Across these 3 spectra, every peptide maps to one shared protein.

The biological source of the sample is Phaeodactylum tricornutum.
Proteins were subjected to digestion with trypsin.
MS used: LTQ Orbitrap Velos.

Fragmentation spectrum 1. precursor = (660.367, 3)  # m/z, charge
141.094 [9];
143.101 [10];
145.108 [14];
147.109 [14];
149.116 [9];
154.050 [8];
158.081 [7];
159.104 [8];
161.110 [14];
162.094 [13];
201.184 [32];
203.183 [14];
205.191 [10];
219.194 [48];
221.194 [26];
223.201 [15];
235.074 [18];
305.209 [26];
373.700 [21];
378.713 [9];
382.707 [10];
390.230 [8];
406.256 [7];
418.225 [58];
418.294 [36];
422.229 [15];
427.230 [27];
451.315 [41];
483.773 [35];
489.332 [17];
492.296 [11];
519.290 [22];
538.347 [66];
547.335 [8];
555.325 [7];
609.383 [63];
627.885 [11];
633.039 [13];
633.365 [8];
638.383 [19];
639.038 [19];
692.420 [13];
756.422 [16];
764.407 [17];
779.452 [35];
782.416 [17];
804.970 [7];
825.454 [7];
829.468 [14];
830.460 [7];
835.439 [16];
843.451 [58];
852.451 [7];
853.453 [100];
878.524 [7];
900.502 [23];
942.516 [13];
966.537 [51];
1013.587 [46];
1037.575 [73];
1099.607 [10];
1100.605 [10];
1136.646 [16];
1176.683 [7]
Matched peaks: 451.32: y1 +K(itraq8) | 538.35: y2 +S | 609.38: y3 +A | 756.42: y4 +M(ox) | 378.71: y4++ | 843.45: y5 +S | 422.23: y5++ | 942.52: y6 +V | 406.26: b1 +(itraq8)-T | 782.42: b5 | 853.45: b6 +A | 966.54: b7 +L | 1037.58: b8 +A | 1136.65: b9 +V | 692.42: y4-CH4SO | 779.45: y5-CH4SO | 390.23: y5-CH4SO++ | 878.52: y6-CH4SO | 764.41: b5-H2O | 835.44: b6-H2O | 825.45: a6 | 639.04: prec-CH4SO+++ | 235.07: internal SM(ox) | 305.21: whole tag
Hits:
1) (itraq8)-TTTSSALAVSM(ox)ASK(itraq8), 99%

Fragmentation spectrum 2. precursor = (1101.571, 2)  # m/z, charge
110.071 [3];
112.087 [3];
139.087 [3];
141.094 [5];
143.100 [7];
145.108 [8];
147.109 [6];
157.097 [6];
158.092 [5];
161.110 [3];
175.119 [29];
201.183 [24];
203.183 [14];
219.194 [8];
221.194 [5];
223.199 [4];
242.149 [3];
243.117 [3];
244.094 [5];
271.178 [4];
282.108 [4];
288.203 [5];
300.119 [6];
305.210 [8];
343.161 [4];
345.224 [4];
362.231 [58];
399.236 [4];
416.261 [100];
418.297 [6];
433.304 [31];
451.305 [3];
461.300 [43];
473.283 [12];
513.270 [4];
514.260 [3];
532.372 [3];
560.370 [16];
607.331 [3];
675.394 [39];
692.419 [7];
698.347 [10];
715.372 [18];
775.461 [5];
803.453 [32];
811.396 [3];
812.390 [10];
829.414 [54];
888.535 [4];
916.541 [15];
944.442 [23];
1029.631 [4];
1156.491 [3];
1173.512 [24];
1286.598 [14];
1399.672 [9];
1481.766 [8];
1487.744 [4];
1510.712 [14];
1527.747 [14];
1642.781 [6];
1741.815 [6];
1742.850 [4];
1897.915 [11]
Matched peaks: 175.12: y1 +R | 288.20: y2 +L | 345.22: y3 +G | 416.26: y4 +A | 715.37: y7 +PSD | 829.41: y8 +N | 944.44: y9 +D | 1173.51: y12 +GGD | 1286.60: y13 +I | 1399.67: y14 +L | 1527.75: y15 +Q | 1642.78: y16 +D | 1741.82: y17 +V | 362.23: b1 +(itraq8)-G | 461.30: b2 +V | 560.37: b3 +V | 675.39: b4 +D | 803.45: b5 +Q | 916.54: b6 +L | 1029.63: b7 +I | 1487.74: b12 | 158.09: y1-NH3 | 271.18: y2-NH3 | 399.24: y4-NH3 | 513.27: y5-H2O | 514.26: y5-NH3 | 698.35: y7-NH3 | 811.40: y8-H2O | 812.39: y8-NH3 | 1156.49: y12-NH3 | 1510.71: y15-NH3 | 1897.92: b17-NH3 | 433.30: a2 | 532.37: a3 | 775.46: a5 | 242.15: internal QL | 244.09: internal DQ | 282.11: internal PSD-H2O | 300.12: internal PSD | 343.16: internal VDQ | 112.09: imm R-NH3 | 305.21: whole tag
Hits:
1) (itraq8)-GVVDQLIGGDDNPSDAGLR, 99%

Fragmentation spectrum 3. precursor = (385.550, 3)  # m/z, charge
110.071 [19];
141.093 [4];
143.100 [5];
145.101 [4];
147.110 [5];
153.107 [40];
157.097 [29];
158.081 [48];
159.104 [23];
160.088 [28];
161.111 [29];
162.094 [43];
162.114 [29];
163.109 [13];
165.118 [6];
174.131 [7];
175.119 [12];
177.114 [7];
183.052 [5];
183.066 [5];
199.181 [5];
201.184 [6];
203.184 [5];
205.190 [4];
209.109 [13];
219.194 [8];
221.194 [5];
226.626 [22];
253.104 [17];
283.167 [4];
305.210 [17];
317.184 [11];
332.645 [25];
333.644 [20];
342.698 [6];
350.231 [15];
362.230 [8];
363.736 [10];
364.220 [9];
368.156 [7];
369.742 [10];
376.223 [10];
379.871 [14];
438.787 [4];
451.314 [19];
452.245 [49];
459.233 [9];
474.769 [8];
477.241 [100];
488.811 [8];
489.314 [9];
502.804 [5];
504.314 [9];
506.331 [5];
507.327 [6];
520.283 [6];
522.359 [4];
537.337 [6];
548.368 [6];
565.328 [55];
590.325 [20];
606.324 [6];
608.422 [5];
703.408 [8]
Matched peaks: 175.12: y1 +R | 477.24: y5 | 590.33: y6 +I | 703.41: y7 +L | 452.25: b1 +(itraq8)-M(ox) | 565.33: b2 +L | 459.23: y5-H2O | 537.34: a2 | 364.22: prec-CH4SO+++ | 305.21: whole tag
Hits:
1) (itraq8)-M(ox)LIGSSAR, 85%

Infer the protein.
AAA+ ATPase domain-containing protein (PTTT1_LOCUS27488, A0A8J9T7K3).

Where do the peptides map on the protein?
TTTSSALAVSMASK (480-493), GVVDQLIGGDDNPSDAGLR (552-570), MLIGSSAR (650-657).

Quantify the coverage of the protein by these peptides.
covered=41; length=800 residues; coverage=5%